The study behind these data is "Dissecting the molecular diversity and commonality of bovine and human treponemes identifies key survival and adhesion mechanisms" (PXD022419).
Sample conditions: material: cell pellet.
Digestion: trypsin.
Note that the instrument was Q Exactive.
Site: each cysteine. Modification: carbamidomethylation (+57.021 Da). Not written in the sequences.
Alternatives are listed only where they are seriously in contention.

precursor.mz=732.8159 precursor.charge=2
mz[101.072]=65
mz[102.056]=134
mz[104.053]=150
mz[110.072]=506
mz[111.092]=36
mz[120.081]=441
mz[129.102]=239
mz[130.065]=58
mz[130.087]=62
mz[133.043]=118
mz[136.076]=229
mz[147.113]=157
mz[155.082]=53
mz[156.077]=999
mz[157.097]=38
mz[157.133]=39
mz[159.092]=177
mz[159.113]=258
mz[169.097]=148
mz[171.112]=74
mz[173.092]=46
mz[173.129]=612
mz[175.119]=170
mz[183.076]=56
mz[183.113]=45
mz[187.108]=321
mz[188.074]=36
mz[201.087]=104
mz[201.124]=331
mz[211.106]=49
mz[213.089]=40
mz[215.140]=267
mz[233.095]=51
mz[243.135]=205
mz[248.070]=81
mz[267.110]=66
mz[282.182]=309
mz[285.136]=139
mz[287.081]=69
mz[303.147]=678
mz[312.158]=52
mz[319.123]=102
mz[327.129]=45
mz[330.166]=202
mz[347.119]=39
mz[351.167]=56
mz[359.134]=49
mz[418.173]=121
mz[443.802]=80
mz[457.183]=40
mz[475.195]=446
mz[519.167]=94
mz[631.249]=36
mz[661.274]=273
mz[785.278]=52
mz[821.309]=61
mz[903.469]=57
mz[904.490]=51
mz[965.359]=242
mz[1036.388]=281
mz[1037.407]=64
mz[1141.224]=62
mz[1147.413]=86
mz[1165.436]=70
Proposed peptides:
* VSIEAGSCWGDFH (confident)
Modifications: only the fixed ones
Elemental formula: C64H89N17O21S
Precursor error: +2.2 ppm
From protein: DNA polymerase I (polA, A0AA87NNY8)
Residues: 969-981
Order not fixed by the main ion series: V1-S2, G6-S7
Fragment ions: 102.056 imm E | 110.072 imm H | 120.081 imm F | 133.043 imm C(cam) | 156.077 y1 | 159.092 imm W | 159.113 a2 | 169.097 b2-H2O | 173.092 internal EA-CO | 173.129 internal SI-CO | 183.076 internal EA-H2O | 183.113 internal SI-H2O | 187.108 b2 | 201.087 internal EA | 201.124 internal SI | 215.140 internal IE-CO | 243.135 internal IE | 248.070 internal SC | 282.182 b3-H2O | 285.136 y2-H2O | 303.147 y2 | 312.158 internal SIE-H2O | 319.123 internal CW-CO | 330.166 internal SIE | 347.119 internal CW | 359.134 internal WGD | 418.173 y3 | 457.183 y4-H2O | 475.195 y4 | 519.167 internal CWGD | 661.274 y5 | 821.309 y6 | 965.359 y8 | 1036.388 y9 | 1165.436 y10